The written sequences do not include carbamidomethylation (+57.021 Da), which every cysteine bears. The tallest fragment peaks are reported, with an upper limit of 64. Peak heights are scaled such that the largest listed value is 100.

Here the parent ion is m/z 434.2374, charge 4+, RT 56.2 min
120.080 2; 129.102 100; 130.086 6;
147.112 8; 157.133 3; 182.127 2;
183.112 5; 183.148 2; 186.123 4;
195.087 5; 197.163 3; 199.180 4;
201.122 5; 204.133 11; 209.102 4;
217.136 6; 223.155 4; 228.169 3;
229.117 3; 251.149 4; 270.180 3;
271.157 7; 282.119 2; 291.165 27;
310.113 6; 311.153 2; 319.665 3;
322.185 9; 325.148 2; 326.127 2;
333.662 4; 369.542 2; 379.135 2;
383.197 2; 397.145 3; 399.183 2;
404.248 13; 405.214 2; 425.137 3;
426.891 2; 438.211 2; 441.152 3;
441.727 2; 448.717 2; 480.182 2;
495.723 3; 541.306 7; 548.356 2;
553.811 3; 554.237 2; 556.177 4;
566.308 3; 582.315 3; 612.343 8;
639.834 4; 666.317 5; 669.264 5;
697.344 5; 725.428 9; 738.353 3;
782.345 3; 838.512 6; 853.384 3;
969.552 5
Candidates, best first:
1. VKLDN[+0.9840]GHMILAHISGK	98%
Mods: deamidation on N5; Theoretical neutral mass: 1732.9294 Da; Share of listed intensity explained: 69%; Bond coverage: 14 of 15; Species: Nitrospira moscoviensis; Precursor neutral mass: 1732.920 Da; Residues whose order the peaks leave open: V1-K2
Explained peaks: 129.102: y1-18, 130.086: y1-17, 147.112: y1, 186.123: y2-18, 204.133: y2, 228.169: b2, 271.157: y5^2+, 291.165: y3, 310.113: internal N[+0.9840]GH, 322.185: internal LAH, 326.127: internal GHM, 369.542: y10^3+, 383.197: b7^2+, 404.248: y4, 425.137: internal DN[+0.9840]GH, 426.891: y12^3+, 441.152: internal N[+0.9840]GHM, 448.717: b8^2+, 541.306: y5, 553.811: y10^2+, 582.315: y11^2+, 612.343: y6, 639.834: y12^2+, 697.344: y13^2+, 725.428: y7, 838.512: y8, 969.552: y9

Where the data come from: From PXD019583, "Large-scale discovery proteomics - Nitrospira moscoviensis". In terms of species, the sample is from Nitrospira moscoviensis. Recorded for this sample: run type: fraction series; strain: M-1; genome: NZ_CP011801.1; material: cells; medium: NOB mineral salts medium with nitrite; setting: membrane bioreactor, steady state; extract: soluble protein fraction, high pH reversed-phase fractionated; fraction: high pH fraction 6. Digestion: trypsin. Tandem mass spectra were obtained on Q Exactive.